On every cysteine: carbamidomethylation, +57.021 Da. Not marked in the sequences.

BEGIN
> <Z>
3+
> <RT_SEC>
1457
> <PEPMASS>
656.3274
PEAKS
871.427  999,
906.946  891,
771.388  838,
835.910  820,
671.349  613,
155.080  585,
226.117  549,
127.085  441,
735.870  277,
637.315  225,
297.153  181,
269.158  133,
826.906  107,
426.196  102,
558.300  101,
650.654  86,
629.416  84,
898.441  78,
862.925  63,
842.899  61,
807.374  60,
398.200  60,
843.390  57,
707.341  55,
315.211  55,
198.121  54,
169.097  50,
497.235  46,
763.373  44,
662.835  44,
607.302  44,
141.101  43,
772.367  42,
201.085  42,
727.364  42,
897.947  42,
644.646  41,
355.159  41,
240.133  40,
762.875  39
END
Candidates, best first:
1) GPAAEAEPEHSFDGLRRK, 90%
Modified residues: none; Calculated monoisotopic mass: 1965.9657 Da; Precursor error: -2.7 ppm; Explained intensity: 94%; From protein: Plectin (PLEC, Q15149); Species: Homo sapiens
Fragment ions: y15++ 871.427; y16++ 906.946; y13++ 771.388; y14++ 835.910; y11++ 671.349; b2 155.080; b3 226.117; a2 127.085; y12++ 735.870; y17+++ 637.315; b4 297.153; a4 269.158; y14-H2O++ 826.906; b5 426.196; y9++ 558.300; prec-NH3+++ 650.654; y5 629.416; y16-H2O++ isotope 898.441; a5 398.200; y5++ 315.211; a3 198.121; int. PA 169.097; b6 497.235; y13-NH3++ isotope 763.373; y11-NH3++ 662.835; int. PA-CO 141.101; int. AE 201.085; y16-H2O++ 897.947; int. PAA 240.133; y13-NH3++ 762.875

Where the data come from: The analysed material came from Homo sapiens. Which fragmentation method? HCD.